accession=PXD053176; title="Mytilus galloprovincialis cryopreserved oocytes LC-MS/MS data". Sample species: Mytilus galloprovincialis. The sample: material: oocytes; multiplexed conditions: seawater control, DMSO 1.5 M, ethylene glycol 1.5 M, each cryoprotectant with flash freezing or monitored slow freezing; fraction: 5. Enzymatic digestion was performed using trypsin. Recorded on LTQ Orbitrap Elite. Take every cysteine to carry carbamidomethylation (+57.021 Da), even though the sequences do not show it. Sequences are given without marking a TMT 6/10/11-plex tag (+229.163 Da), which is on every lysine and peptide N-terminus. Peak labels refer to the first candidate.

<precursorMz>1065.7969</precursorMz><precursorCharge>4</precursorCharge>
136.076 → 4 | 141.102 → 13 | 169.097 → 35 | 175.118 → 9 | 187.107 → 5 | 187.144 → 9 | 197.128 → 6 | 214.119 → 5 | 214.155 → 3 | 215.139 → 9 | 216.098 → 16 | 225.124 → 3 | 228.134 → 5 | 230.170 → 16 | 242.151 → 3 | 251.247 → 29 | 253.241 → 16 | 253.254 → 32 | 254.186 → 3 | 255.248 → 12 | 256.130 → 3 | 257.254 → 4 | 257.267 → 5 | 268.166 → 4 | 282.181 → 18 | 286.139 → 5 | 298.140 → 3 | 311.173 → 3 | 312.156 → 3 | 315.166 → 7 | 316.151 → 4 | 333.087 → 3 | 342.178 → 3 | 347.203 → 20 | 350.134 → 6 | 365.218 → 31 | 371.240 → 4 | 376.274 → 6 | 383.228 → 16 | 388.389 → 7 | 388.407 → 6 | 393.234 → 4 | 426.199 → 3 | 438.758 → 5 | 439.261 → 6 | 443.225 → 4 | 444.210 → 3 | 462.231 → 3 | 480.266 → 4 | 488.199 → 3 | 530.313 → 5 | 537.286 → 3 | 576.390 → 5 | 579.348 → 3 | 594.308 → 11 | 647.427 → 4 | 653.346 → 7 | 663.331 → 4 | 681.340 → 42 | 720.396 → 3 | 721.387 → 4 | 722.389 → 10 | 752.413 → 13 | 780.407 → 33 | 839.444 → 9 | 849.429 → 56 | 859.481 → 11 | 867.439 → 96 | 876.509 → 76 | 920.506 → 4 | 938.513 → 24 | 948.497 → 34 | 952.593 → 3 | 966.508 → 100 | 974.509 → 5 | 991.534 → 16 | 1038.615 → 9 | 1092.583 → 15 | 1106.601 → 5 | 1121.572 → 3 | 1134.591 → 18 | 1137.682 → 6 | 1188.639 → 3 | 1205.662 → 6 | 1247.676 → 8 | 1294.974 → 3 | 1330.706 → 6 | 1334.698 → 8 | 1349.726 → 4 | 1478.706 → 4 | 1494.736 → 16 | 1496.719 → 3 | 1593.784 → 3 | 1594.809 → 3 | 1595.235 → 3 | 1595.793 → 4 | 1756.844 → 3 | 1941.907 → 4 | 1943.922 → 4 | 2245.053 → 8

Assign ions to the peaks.
y1 +R	175.118
y3 +TA	347.203
y4 +D	462.231
y6 +GK	876.509
y6++	438.758
y7 +N[+0.9840]	991.534
y8 +T	1092.583
y9 +I	1205.662
y10 +E	1334.698
y11 +C	1494.736
b1 +Y	393.234
b2 +S	480.266
b3 +G	537.286
b4 +G	594.308
b5 +S	681.340
b6 +V	780.407
b7 +S	867.439
b8 +V	966.508
b10 +PA	1134.591
b11 +L	1247.676
y6-NH3	859.481
y7-NH3	974.509
y9-NH3	1188.639
b5-H2O	663.331
b7-H2O	849.429
b8-H2O	948.497
b12-H2O	1330.706
a5	653.346
a6	752.413
a7	839.444
a8	938.513
a10	1106.601
int PA-CO	141.102
int PA	169.097
int SV	187.107
int LT-CO	187.144
int VP	197.128
int NV	214.119
int QL-CO	214.155
int LT	215.139
int TN	216.098
int VQ	228.134
int QL	242.151
int VPA	268.166
int PAL	282.181
int VGE	286.139
int LSD-H2O	298.140
int TNV	315.166
int LSD	316.151
int NVQ	342.178
int GEY	350.134
int VSVP	383.228
int TNVQ	443.225
int QLSD	444.210
int N[+0.9840]GK	530.313
Imm-Y	136.076
whole tag	230.170

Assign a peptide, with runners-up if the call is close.
YSGGSVSVPALTITNVQLSDVGEYVCEITN[+0.9840]GKDTAR, confident, 99%